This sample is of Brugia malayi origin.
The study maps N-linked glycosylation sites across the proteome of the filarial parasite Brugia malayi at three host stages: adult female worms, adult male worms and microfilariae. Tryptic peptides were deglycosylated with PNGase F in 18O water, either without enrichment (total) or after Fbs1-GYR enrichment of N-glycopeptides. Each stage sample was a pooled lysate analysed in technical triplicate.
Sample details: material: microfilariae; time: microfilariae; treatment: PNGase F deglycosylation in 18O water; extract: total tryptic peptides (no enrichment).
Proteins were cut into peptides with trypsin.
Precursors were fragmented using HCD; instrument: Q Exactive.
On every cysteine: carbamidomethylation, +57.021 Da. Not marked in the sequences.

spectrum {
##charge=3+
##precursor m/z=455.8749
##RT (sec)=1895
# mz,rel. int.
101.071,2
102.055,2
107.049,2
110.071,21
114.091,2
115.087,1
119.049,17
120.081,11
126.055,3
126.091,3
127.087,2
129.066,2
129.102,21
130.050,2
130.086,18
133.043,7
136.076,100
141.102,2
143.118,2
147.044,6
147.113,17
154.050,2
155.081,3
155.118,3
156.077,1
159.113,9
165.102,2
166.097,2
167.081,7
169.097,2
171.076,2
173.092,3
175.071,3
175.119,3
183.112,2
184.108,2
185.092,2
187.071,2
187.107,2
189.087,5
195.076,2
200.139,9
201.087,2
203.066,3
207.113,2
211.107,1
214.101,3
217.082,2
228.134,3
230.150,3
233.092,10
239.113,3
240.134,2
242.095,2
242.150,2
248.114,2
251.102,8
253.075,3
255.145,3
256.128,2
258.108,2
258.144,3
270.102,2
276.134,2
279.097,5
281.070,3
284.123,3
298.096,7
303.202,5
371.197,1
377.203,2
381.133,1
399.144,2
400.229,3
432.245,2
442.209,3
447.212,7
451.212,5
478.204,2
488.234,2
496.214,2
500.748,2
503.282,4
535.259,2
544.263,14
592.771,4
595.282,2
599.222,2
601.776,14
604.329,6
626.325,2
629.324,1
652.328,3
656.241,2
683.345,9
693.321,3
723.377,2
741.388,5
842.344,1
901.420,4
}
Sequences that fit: {"YDSVCHTAEGVK": 0.99}
Precursor mass error: -0.1 ppm | Matched intensity: 62% | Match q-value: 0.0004 | Taxon: Brugia malayi | Precursor neutral mass: 1364.603 Da | Residues the ladder does not order: G10-V11
Peaks accounted for:
102.055: immonium E
110.071: immonium H
129.102: y1-H2O
130.086: y1-NH3
133.043: immonium C(cam)
136.076: immonium Y
147.113: y1
155.081: int(TA-H2O)
159.113: int(SV-CO)
169.097: int(SV-H2O)
173.092: int(TA)
175.071: int(DS-CO)
187.071: int(EG)
187.107: int(SV)
201.087: int(AE)
203.066: int(DS)
239.113: int(HT)
251.102: a2
258.108: int(AEG)
270.102: int(CH-CO)
279.097: b2
298.096: int(CH)
303.202: y3
371.197: y7 2+
381.133: int(CHT-H2O)
399.144: int(CHT)
432.245: y4
442.209: y8-H2O 2+
451.212: y8 2+
500.748: y9 2+
503.282: y5
535.259: y10-H2O 2+
544.263: y10 2+
592.771: y11-H2O 2+
601.776: y11 2+
604.329: y6
723.377: y7-H2O
741.388: y7
901.420: y8